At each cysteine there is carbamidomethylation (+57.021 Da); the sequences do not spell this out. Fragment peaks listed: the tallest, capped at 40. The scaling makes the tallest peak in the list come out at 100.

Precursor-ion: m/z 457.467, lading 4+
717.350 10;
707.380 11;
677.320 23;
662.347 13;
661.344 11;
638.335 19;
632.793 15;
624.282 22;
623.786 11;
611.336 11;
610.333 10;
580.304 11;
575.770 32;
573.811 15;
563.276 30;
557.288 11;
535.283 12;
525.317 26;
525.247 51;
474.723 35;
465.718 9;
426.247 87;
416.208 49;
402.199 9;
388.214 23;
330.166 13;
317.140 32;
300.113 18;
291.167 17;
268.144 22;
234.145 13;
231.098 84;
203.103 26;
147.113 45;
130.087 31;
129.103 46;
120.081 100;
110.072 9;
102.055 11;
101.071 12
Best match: CRVFNTTERDEQGSK
P(correct): 0.99
Theoretical neutral mass: 1825.8377 Da
Intensity explained: 73%
Protein match: Inositol 1,4,5-trisphosphate-gated calcium channel ITPR2 (ITPR2, Q14571)
Protein positions: 2178-2192
Species: Homo sapiens
Precursor neutral mass: 1825.839 Da
Order not shown by the fragments: C1-R2, E8-Q12
Fragment ions: 147.113: y1; 234.145: y2; 291.167: y3; 474.723: y8++; 525.247: y9++; 575.770: y10++; 632.793: y11++; 317.140: b2; 416.208: b3; 563.276: b4; 677.320: b5; 129.103: y1-H2O; 130.087: y1-NH3; 402.199: y4-NH3; 465.718: y8-H2O++; 623.786: y11-H2O++; 624.282: y11-NH3++; 300.113: b2-NH3; 388.214: a3; 535.283: a4; 203.103: int(TT); 231.098: int(TE); 101.071: imm. Q; 102.055: imm. E; 120.081: imm. F

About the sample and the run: This sample is of Homo sapiens origin. Conditions of this sample: method: Q Exactive, LC-MS/MS. The proteins underwent trypsin digestion. Fragmentation technique: HCD.